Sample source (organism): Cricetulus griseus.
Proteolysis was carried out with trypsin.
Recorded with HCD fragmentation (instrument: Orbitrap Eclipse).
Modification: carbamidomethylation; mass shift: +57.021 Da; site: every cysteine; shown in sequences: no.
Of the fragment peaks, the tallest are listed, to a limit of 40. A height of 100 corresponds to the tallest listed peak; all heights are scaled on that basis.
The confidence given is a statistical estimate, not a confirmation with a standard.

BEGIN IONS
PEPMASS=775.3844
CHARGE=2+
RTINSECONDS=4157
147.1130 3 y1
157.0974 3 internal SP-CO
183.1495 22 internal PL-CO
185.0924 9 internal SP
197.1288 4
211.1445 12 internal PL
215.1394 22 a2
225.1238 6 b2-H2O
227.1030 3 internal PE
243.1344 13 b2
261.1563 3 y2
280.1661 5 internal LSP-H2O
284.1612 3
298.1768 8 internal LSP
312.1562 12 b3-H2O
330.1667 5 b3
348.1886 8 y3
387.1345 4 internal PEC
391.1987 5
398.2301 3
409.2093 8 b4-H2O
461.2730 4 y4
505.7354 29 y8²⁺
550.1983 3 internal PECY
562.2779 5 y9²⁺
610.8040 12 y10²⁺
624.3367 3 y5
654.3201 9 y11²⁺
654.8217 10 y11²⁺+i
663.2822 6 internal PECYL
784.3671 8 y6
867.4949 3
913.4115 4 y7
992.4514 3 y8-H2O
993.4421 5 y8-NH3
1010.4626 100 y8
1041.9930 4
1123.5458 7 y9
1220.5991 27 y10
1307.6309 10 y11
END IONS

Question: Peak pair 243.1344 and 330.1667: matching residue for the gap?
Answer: A difference of 87.0323 is observed; it matches serine (S), residue mass 87.0320.

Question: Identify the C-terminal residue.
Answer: K, that is, lysine.

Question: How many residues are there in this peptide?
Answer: The peptide is 13 residues long.

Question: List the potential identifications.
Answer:
#1 ELSPLPECYLSNK (high, 99%)

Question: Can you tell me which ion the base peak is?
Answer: For m/z 1010.4626, the assignment is y8: the last 8 residues (PECYLSNK), charge 1+.

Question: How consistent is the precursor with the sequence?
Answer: We calculate m/z 775.3820, so the error is +3.1 ppm.